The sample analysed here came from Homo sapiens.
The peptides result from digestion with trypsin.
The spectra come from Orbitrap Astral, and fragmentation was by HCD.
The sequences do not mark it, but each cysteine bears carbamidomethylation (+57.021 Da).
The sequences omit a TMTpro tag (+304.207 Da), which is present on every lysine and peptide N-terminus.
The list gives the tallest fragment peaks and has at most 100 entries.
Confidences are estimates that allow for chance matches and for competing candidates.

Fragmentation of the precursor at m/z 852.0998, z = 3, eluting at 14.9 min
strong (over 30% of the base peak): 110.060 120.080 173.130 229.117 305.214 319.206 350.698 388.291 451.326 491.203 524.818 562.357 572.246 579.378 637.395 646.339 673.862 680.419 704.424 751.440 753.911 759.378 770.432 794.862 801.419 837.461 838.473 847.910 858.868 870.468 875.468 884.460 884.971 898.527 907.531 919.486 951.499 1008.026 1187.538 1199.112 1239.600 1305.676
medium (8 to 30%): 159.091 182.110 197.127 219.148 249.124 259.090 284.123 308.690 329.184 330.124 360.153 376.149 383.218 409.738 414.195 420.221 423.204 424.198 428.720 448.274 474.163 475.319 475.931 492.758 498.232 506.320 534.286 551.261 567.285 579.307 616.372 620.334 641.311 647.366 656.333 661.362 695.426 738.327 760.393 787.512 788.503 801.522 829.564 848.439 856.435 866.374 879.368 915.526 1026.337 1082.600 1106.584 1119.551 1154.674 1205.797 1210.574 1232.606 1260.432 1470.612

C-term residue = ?
Residue: lysine (K).

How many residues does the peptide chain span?
16 residues in total.

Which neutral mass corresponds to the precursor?
Using (m/z − 1.00728) × 3, the mass is 2553.278 Da.

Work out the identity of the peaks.
imm F 120.080 | imm W 159.091 | whole tag 305.214 | y2(2+) 319.206 | y1 451.326 | y2 637.395 | b3 759.378 | y11(2+) 801.419 | y5 838.473 | b4 856.435 | y6-H2O 951.499 | y7 1082.600 | b7 1210.574

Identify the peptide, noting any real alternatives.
{"FFCPPPCVYLMGSGWK": "almost certain"}

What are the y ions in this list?
y1, y2, y5, y7 and y11.

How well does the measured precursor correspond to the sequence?
Calculated m/z: 852.1029; error: -3.6 ppm.